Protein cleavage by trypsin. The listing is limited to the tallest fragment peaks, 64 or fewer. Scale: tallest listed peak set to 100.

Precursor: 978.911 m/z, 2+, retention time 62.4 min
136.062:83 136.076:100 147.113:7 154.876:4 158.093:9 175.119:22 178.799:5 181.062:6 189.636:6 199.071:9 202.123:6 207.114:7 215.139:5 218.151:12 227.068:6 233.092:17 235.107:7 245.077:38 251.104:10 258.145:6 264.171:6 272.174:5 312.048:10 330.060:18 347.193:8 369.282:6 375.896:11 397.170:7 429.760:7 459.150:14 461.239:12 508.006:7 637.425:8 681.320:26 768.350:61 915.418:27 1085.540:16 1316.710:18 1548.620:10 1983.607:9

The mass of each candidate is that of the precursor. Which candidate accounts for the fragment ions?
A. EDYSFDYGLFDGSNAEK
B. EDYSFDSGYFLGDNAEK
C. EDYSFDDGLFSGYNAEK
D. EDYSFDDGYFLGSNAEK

C - EDYSFDDGLFSGYNAEK. A count of matched b and y ions gives 4 for A, 4 for B, 8 for C and 5 for D.

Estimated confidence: high, 99%
Peak assignments:
ion	m/z
immonium Y	136.076
y1+	147.113
internal SF-CO	207.114
b2-H2O+	227.068
internal YS-H2O	233.092
internal SF	235.107
b2+	245.077
internal YS	251.104
y2-H2O+	258.145
y3+	347.193
y4+	461.239
y6+	681.320
y7+	768.350
y8+	915.418
y10+	1085.540